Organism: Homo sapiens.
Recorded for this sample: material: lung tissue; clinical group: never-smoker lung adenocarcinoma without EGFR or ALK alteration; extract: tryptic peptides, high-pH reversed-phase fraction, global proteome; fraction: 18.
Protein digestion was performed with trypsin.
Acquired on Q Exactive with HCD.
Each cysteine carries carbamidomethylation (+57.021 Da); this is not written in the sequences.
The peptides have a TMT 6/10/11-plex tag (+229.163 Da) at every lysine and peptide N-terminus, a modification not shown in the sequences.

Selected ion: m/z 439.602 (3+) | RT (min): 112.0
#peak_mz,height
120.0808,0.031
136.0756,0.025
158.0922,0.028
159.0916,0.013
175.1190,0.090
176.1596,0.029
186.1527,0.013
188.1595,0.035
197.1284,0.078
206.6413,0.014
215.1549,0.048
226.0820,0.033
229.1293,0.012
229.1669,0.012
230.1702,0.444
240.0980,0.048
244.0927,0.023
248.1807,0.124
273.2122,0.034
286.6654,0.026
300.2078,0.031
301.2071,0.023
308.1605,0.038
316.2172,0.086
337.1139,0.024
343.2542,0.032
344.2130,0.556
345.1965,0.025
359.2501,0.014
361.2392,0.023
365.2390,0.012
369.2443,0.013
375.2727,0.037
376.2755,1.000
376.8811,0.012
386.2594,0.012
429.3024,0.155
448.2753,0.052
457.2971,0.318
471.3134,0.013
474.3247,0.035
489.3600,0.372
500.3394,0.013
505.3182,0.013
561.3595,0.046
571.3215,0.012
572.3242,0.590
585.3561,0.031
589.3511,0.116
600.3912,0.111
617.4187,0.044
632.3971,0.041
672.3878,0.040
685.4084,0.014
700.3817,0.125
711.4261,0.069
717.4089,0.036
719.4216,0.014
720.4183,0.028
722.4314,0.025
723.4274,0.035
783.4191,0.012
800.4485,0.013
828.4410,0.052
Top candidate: NIDQQIK (confident, 99%)
Matched intensity: 71%
Bonds covered: 6 of 6
Measured neutral mass: 1315.784 Da
Order not fixed by the main ion series: none
Fragment matches: 376.2755 [y1]; 489.3600 [y2]; 617.4187 [y3]; 344.2130 [b1]; 457.2971 [b2]; 572.3242 [b3]; 700.3817 [b4]; 828.4410 [b5]; 359.2501 [y1-NH3]; 600.3912 [y3-NH3]; 316.2172 [a1]; 429.3024 [a2]; 672.3878 [a4]; 800.4485 [a5]; 244.0927 [int DQ]; 230.1702 [cleaved tag]